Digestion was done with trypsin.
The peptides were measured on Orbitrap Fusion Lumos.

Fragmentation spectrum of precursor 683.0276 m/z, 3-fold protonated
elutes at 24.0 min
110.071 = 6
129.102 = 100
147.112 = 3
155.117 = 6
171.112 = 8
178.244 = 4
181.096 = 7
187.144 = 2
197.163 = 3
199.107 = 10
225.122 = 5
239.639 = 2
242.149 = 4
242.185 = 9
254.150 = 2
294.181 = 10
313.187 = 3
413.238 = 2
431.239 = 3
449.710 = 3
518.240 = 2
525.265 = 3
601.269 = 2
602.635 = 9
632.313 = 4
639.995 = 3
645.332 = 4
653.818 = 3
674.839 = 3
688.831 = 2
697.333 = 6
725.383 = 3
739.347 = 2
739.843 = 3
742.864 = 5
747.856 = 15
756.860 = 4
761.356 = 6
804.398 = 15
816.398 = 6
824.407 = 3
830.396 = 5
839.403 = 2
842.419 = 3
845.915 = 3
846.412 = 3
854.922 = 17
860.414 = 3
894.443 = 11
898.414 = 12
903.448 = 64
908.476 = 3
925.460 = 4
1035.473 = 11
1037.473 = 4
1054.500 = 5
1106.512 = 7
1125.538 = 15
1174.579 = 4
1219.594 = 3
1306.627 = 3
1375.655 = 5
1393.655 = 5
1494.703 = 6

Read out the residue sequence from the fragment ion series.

The precursor is at m/z 683.0276, its charge is 3+, and its neutral mass is 2046.061 Da.

For the y series, read from the C-terminus and start from water plus a proton (19.018):
y1 147.112: +128.094 = K
y2 294.181: +147.069 = F
y3 431.239: +137.058 = H
y5 632.313: +201.074 = a gap (could be N + S, in either order)
y6 761.356: +129.043 = E
y7 898.414: +137.058 = H
y8 1035.473: +137.059 = H
y9 1106.512: +71.039 = A
y10 1219.594: +113.082 = L/I
y11 1306.627: +87.033 = S
y12 1393.655: +87.028 = S
y13 1494.703: +101.048 = T
Gap between the last y ion and the whole peptide (MH+): 552.37 = an unresolved gap

Together the steps give (552.37 Da)TSSLAHHE(201.074 Da)HFK, with each open stretch written as its mass. Any L could be I.

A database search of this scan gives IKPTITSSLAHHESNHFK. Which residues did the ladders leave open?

IKPTI weighs 552.364, for the gap of 552.37.
SN weighs 201.075, for the gap of 201.074.
The whole peptide comes to 2046.065 Da, against 2046.061 measured.

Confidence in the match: high, 99%
Peaks accounted for:
147.112 y1
294.181 y2
431.239 y3
632.313 y5
761.356 y6
898.414 y7
449.710 y7^2+
1035.473 y8
518.240 y8^2+
1106.512 y9
1219.594 y10
1306.627 y11
653.818 y11^2+
1393.655 y12
697.333 y12^2+
1494.703 y13
747.856 y13^2+
804.398 y14^2+
854.922 y15^2+
903.448 y16^2+
602.635 y16^3+
645.332 y17^3+
242.185 b2
129.102 y1-H2O
1375.655 y12-H2O
739.347 y13-NH3^2+
845.915 y15-H2O^2+
846.412 y15-NH3^2+
894.443 y16-H2O^2+
171.112 int PT-CO
181.096 int PT-H2O
199.107 int PT
413.238 int PTIT
110.071 imm H
739.843 y13-NH3^2+ isotope